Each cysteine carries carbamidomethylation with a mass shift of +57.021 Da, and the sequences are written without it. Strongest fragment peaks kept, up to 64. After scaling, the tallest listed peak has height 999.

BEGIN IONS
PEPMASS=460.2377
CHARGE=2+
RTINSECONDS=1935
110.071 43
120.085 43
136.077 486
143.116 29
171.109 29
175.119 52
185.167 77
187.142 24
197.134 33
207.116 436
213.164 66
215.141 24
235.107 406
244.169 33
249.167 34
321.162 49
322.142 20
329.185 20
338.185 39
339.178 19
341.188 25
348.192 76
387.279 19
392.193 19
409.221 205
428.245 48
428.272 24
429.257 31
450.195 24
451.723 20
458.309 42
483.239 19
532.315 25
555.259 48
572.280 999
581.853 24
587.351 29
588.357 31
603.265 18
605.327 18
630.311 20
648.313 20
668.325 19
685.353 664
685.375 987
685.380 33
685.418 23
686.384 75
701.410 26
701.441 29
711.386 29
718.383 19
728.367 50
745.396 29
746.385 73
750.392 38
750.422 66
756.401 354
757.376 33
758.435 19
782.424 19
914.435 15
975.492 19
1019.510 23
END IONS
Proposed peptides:
1) YAIYAYR, 99%
PTMs: none
Calculated monoisotopic mass: 918.4600 Da
Share of listed intensity explained: 67%
Backbone bonds with an ion: 6 of 6
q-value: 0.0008
Precursor neutral mass: 918.461 Da
Residues the ladder does not order: none
Peak identities:
m/z 175.119: y1
m/z 338.185: y2
m/z 409.221: y3
m/z 572.280: y4
m/z 685.375: y5
m/z 756.401: y6
m/z 235.107: b2
m/z 348.192: b3
m/z 321.162: y2-17
m/z 392.193: y3-17
m/z 555.259: y4-17
m/z 207.116: a2
m/z 451.723: precursor-17(2+)
m/z 136.077: immonium Y
m/z 686.384: y5 13C

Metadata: Species in the dataset: Pan troglodytes and Pongo pygmaeus. The sample: material: sperm cells. The digestion used trypsin. Analysis was carried out on Orbitrap Fusion.